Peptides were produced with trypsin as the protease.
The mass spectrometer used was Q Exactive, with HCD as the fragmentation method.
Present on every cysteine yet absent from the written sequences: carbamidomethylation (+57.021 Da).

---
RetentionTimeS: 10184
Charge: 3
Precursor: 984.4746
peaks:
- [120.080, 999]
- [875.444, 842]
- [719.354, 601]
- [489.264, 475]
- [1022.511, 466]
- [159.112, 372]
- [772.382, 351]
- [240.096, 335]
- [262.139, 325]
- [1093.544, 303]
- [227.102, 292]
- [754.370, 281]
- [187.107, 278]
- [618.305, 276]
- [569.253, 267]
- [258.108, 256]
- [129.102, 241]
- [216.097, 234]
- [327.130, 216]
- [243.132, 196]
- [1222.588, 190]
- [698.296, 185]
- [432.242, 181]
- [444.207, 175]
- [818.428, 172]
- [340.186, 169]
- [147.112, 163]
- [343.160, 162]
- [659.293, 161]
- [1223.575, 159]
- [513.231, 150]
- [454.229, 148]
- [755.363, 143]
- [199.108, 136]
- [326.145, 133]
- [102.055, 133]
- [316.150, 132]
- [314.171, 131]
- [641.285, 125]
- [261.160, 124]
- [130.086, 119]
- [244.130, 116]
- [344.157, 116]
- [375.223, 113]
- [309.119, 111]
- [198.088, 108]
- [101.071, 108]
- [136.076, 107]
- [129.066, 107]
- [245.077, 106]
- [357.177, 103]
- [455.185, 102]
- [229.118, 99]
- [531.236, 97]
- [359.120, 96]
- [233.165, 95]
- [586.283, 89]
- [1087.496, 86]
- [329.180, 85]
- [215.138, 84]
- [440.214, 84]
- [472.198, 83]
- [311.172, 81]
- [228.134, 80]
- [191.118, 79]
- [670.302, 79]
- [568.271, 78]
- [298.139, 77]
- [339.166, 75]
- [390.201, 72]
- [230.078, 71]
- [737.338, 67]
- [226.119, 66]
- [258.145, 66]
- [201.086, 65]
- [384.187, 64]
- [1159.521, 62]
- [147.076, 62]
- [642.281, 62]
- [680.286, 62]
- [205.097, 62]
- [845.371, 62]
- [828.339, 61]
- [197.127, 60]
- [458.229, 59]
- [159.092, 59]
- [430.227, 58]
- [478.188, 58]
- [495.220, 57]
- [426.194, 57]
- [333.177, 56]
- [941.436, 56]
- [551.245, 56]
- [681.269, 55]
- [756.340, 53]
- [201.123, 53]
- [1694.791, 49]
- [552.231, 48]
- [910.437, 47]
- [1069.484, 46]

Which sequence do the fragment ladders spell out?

A neutral mass of 2950.402 Da follows from the precursor at m/z 984.4746 with charge 3+.

Series: y; read from: C-terminus; start: water plus a proton (19.018):
y1 147.112: +128.094 = K
y2 262.139: +115.027 = D
y3 375.223: +113.084 = L/I
y4 432.242: +57.019 = G
y5 489.264: +57.022 = G
y6 618.305: +129.041 = E
y7 719.354: +101.049 = T
y8 818.428: +99.074 = V
y9 875.444: +57.016 = G
y10 1022.511: +147.067 = F
y11 1093.544: +71.033 = A
y12 1222.588: +129.044 = E
The whole peptide (MH+) lies 1728.82 above the last y ion, matching a gap, left open

b series, read from the N-terminus, starting from a proton (1.007):
b2 187.107: +186.100 = a gap consistent with S + V
b3 316.150: +129.043 = E
b4 444.207: +128.057 = Q
b5 531.236: +87.029 = S
b6 659.293: +128.057 = Q
b7 772.382: +113.089 = L/I

Joining the ladders at b 772.382 and y 1222.588: 957.45 = a gap, left open

Result: <gap 186.100>EQSQL<gap 957.45>EAFGVTEGGLDK, incomplete where a mass is shown. Each L may be isoleucine.

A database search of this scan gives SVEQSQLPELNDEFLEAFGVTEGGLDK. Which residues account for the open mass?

- SV: calculated 186.100, observed 186.100
- PELNDEFL: calculated 957.444, observed 957.45
Whole peptide: calculated 2950.408 Da, measured 2950.402.

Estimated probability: 99%
What each peak is:
* 101.071 = imm. Q
* 102.055 = imm. E
* 120.080 = imm. F
* 129.102 = y(1)-H2O
* 130.086 = y(1)-NH3
* 147.112 = y(1)
* 159.112 = a(2)
* 187.107 = b(2)
* 198.088 = QS-H2O internal
* 199.108 = PE-CO internal
* 201.086 = EA internal
* 201.123 = VT internal
* 205.097 = FG internal
* 215.138 = EL-CO internal
* 216.097 = QS internal
* 227.102 = PE internal
* 228.134 = LN internal
* 229.118 = VE internal
* 230.078 = ND internal
* 233.165 = FL-CO internal
* 240.096 = EQ-H2O internal
* 243.132 = EL internal
* 244.130 = y(2)-H2O
* 245.077 = DE internal
* 258.108 = EQ internal
* 258.145 = GVT internal
* 261.160 = FL internal
* 262.139 = y(2)
* 298.139 = b(3)-H2O
* 311.172 = SQL-H2O internal
* 314.171 = LEA internal
* 316.150 = b(3)
* 326.145 = QSQ-H2O internal
* 329.180 = SQL internal
* 339.166 = VEQ-H2O internal
* 340.186 = LPE internal
* 343.160 = LND internal
* 344.157 = QSQ internal
* 357.177 = VEQ internal
* 359.120 = NDE internal
* 375.223 = y(3)
* 390.201 = EFL internal
* 426.194 = b(4)-H2O
* 432.242 = y(4)
* 444.207 = b(4)
* 454.229 = PELN internal
* 472.198 = ELND internal
* 489.264 = y(5)
* 513.231 = b(5)-H2O
* 531.236 = b(5)
* 569.253 = PELND internal
* 618.305 = y(6)
* 641.285 = b(6)-H2O
* 659.293 = b(6)
* 698.296 = PELNDE internal
* 719.354 = y(7)
* 754.370 = b(7)-H2O
* 755.363 = b(7)-NH3
* 772.382 = b(7)
* 818.428 = y(8)
* 875.444 = y(9)
* 1022.511 = y(10)
* 1093.544 = y(11)
* 1222.588 = y(12)